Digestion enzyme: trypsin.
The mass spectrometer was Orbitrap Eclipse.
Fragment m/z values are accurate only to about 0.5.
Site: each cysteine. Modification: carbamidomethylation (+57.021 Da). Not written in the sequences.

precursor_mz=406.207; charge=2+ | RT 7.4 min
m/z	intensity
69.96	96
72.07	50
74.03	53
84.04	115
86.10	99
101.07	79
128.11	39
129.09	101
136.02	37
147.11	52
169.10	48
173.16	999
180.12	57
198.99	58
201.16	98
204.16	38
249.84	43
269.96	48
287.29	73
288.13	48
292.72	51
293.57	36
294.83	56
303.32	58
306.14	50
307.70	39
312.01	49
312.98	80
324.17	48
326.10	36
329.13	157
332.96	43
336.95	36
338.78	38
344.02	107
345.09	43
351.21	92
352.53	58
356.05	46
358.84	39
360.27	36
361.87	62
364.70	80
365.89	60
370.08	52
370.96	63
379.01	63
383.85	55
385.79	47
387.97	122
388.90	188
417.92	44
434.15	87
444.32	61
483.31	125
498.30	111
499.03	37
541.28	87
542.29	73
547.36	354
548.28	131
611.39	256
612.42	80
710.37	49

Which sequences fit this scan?
TVIM(+15.99)M(+15.99)GK - almost certain, 99%

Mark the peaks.
y1 147.11, y2 204.16, y3 351.21, y4 498.30, y5 611.39, y6 710.37, b2 201.16, y1-H2O 129.09, a1 74.03, a2 173.16, imm(V) 72.07, imm(L/I) 86.10, y5 13C 612.42

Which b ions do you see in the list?
b2.